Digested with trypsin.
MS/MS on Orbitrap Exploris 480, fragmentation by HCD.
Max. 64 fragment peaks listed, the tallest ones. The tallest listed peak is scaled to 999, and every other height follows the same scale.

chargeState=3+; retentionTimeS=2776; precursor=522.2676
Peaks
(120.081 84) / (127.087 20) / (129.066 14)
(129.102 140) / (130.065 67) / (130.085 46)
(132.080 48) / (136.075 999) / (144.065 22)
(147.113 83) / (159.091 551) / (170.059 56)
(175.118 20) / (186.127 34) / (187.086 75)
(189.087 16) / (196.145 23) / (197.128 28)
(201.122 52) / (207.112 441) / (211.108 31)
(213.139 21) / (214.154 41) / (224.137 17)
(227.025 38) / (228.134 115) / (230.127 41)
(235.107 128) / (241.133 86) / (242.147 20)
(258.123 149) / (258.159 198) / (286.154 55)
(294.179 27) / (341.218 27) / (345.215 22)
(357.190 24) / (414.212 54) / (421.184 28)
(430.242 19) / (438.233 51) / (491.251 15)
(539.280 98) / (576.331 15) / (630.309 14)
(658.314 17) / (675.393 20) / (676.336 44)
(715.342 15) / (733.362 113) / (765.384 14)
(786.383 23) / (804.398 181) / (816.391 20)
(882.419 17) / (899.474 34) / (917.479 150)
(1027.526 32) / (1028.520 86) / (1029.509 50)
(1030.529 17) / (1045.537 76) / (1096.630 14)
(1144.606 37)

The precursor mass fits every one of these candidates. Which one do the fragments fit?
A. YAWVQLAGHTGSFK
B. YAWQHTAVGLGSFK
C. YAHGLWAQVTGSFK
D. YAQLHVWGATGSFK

(A)
b and y ions matched to peaks: 12 for A, 6 for B, 5 for C and 5 for D.

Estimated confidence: 99%
Peak labels:
ion	m/z
imm(F)	120.081
internal AG	129.066
y1-H2O	129.102
y1-NH3	130.085
imm(Y)	136.075
y1	147.113
imm(W)	159.091
a2	207.112
y4-NH3^2	211.108
internal QL-CO	214.154
internal VQ	228.134
internal AW-CO	230.127
b2	235.107
internal QL	242.147
internal AW	258.123
internal WV-CO	258.159
internal WV	286.154
y2	294.179
internal VQL	341.218
internal AWV	357.190
internal WVQ	414.212
b3	421.184
y4	438.233
y5	539.280
b5-H2O	630.309
y6	676.336
y7-H2O	715.342
y7	733.362
y8-H2O	786.383
y8	804.398
y9-H2O	899.474
y9	917.479
y10-H2O	1027.526
y10-NH3	1028.520
y10	1045.537
y11	1144.606